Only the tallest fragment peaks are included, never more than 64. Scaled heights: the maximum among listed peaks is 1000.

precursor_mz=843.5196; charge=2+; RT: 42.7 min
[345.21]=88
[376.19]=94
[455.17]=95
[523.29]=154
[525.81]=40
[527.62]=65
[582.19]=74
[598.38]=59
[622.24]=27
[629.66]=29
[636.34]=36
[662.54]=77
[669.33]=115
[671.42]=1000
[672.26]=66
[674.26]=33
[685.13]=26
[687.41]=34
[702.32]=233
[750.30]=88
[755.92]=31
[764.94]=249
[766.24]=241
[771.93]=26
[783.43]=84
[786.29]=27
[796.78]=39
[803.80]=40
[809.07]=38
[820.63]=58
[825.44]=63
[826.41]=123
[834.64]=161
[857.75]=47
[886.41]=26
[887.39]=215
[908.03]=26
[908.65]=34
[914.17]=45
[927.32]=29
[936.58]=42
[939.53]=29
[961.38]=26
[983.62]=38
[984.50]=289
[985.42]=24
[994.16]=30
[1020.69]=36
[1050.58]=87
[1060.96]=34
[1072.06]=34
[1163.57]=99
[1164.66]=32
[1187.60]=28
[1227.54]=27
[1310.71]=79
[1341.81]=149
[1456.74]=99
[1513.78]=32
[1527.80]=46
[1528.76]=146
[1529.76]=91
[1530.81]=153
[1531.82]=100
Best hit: [TMT6plex]-DK[TMT6plex]PHNIFK[TMT6plex]
Confidence: secure, 99%
Monoisotopic mass: 1685.0233 Da
Cleavages seen: 7 of 7
Species: Homo sapiens
Precursor neutral mass: 1685.025 Da
Stretches of unproven order: none
Fragment ions: 345.21 = b1 | 376.19 = y1 | 523.29 = y2 | 636.34 = y3 | 671.42 = y7(2+) | 702.32 = b2 | 750.30 = y4 | 834.64 = prec-18(2+) | 887.39 = y5 | 936.58 = b4 | 984.50 = y6 | 985.42 = y6 M+1 | 1050.58 = b5 | 1163.57 = b6 | 1164.66 = b6 M+1 | 1310.71 = b7 | 1341.81 = y7

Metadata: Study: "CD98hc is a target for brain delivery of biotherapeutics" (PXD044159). Organism(s): Homo sapiens. Protein digestion was performed with trypsin. The instrument in this experiment was Orbitrap Fusion; ions were fragmented by CID. MS2 resolution: low (0.5 m/z tolerance).